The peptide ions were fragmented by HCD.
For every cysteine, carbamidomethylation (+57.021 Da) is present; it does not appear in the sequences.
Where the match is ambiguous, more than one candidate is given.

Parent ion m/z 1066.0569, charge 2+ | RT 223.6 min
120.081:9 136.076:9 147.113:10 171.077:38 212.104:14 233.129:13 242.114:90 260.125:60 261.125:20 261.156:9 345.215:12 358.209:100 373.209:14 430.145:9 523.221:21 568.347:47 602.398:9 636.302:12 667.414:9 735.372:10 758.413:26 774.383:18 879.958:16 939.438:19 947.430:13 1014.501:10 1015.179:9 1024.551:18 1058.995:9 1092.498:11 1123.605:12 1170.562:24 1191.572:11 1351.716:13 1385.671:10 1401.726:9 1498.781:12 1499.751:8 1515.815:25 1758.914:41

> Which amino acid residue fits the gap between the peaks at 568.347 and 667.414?
Delta = 99.067; match: valine (V) (residue mass 99.068).

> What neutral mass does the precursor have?
A neutral mass of 2130.099 Da follows from (m/z − 1.00728) × 2.

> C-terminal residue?
Lysine (K).

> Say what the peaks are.
* 120.08 = imm(F)
* 136.08 = imm(Y)
* 147.11 = y1
* 171.08 = b2-H2O
* 212.10 = internal PN
* 233.13 = internal PY-CO
* 242.11 = b3-H2O
* 260.13 = b3
* 261.13 = internal PY
* 261.16 = y2
* 345.22 = a4
* 358.21 = y3
* 373.21 = b4
* 523.22 = internal PYFD
* 568.35 = y5
* 636.30 = internal PYFDL
* 667.41 = y6
* 735.37 = internal PYFDLV
* 879.96 = y15++
* 1024.55 = y9
* 1123.61 = y10
* 1351.72 = y12
* 1498.78 = y13
* 1758.91 = y15

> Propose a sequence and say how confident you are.
1) STALPYFDLVNQDVPIPNK [0.99]

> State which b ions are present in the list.
b3 and b4.

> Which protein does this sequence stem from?
DBH-like monooxygenase protein 1 (MOXD1, Q6UVY6), residues 181 to 199.

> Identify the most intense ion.
It is y3 at m/z 358.209: the last 3 residues (PNK), charge 1+.

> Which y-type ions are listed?
y1, y2, y3, y5, y6, y9, y10, y12, y13 and y15.